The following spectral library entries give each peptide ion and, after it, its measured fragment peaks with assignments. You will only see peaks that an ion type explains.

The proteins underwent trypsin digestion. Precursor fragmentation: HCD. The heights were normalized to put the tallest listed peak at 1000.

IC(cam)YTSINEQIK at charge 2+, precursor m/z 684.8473
147.113   342 (y(1))
183.114   49 (internal SI-H2O)
200.139   54 (internal IN-CO)
201.124   101 (internal SI)
228.135   65 (internal IN)
244.093   132 (internal NE)
246.127   258 (a(2))
258.107   49 (internal EQ)
260.196   118 (y(2))
274.123   938 (b(2))
296.107   444 (internal C(cam)Y-CO)
324.100   134 (internal C(cam)Y)
370.246   55 (y(3)-H2O)
371.230   81 (y(3)-NH3)
372.151   137 (internal NEQ)
388.257   120 (y(3))
407.140   63 (internal C(cam)YT-H2O)
425.150   92 (internal C(cam)YT)
485.240   91 (internal INEQ)
517.295   138 (y(4))
619.292   108 (y(10)-H2O++)
631.341   319 (y(5))
744.428   182 (y(6))
831.461   638 (y(7))
914.488   57 (y(8)-H2O)
932.505   867 (y(8))
1077.550   66 (y(9)-H2O)
1078.548   67 (y(9)-NH3)
1095.570   1000 (y(9))
1255.606   206 (y(10))
Est. probability: 99%

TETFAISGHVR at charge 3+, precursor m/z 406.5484
175.119   199 (y(1))
203.103   738 (a(2))
219.113   116 (internal FA)
221.129   684 (internal TF-CO)
231.098   423 (b(2))
234.637   145 (y(4)++)
249.124   301 (internal TF)
278.153   144 (y(5)++)
320.162   237 (internal TFA)
468.268   202 (y(4))
555.302   1000 (y(5))
668.386   487 (y(6))
739.420   635 (y(7))
Est. probability: 99%

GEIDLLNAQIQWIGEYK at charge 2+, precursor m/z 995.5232
187.072   552 (b(2))
282.144   262 (b(3)-H2O)
300.157   770 (b(3))
310.177   360 (y(2))
397.177   289 (b(4)-H2O)
415.187   747 (b(4))
428.230   205 (internal IQW)
496.241   1000 (y(4))
528.267   503 (b(5))
609.326   324 (y(5))
795.401   514 (y(6))
923.458   561 (y(7))
1036.532   368 (y(8))
1147.592   264 (y(9)-NH3)
1235.634   417 (y(10))
1349.677   736 (y(11))
1350.692   768 (y(11) 13C)
Est. probability: 99%

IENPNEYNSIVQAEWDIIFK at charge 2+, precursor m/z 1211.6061
212.103   569 (internal NP)
243.134   472 (b(2))
294.182   836 (y(2))
341.147   675 (internal ENP)
357.178   519 (b(3))
407.266   538 (y(3))
504.211   625 (internal PNEY)
520.352   315 (y(4))
618.256   296 (internal PNEYN)
635.381   319 (y(5))
697.321   482 (b(6))
821.450   503 (y(6))
1021.534   620 (y(8))
1132.589   548 (y(9)-NH3)
1149.589   701 (y(9))
1248.679   1000 (y(10))
1448.769   634 (y(12))
1725.911   581 (y(14))
1854.927   281 (y(15))
Est. probability: 99%